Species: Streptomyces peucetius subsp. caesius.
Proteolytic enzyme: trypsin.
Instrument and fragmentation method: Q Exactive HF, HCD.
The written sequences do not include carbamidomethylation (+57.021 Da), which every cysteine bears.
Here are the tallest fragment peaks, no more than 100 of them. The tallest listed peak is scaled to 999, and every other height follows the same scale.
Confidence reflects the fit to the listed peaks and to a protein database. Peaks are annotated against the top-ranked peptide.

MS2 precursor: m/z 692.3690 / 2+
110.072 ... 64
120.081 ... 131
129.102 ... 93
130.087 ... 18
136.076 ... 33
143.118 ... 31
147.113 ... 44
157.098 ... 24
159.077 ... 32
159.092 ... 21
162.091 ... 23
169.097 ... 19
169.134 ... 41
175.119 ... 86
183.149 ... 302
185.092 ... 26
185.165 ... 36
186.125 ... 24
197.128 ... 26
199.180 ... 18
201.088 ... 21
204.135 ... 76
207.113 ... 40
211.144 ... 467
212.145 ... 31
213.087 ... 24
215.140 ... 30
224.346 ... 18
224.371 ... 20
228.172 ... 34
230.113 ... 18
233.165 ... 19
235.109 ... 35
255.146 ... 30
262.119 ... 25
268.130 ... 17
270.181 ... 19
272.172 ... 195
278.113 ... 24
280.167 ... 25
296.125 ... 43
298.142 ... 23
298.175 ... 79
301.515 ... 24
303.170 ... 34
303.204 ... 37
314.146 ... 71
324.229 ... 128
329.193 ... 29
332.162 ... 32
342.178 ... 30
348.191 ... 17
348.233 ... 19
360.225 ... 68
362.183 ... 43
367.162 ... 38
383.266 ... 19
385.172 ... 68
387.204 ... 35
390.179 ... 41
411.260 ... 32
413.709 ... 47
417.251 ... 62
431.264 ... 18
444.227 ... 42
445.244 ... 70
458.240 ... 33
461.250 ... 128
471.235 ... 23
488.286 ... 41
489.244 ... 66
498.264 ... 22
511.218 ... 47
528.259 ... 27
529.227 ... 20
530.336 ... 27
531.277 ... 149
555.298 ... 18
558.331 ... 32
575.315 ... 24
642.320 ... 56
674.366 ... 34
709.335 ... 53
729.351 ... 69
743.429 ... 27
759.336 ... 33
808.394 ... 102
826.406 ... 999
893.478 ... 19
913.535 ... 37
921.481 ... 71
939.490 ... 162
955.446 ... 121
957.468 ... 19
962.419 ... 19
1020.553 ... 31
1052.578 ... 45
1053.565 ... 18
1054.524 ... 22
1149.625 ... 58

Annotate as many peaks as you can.
175.119: y1 +R, 272.172: y2 +P, 498.264: y4 +PE, 555.298: y5 +G, 642.320: y6 +S, 729.351: y7 +S, 826.406: y8 +P, 413.709: y8++, 939.490: y9 +L, 1052.578: y10 +L, 1149.625: y11 +P, 575.315: y11++, 235.109: b2 +FS, 332.162: b3 +P, 445.244: b4 +L, 558.331: b5 +L, 255.146: y2-NH3, 808.394: y8-H2O, 921.481: y9-H2O, 461.250: y9-H2O++, 314.146: b3-H2O, 207.113: a2, 417.251: a4, 530.336: a5, 157.098: SP-CO internal, 183.149: PL-CO internal, 185.092: SP internal, 211.144: PL internal, 280.167: SPL-H2O internal, 298.175: SPL internal, 324.229: PLL internal, 411.260: SPLL internal, 120.081: immonium F

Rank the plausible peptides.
{"FSPLLPSSGPEPR": "almost certain"}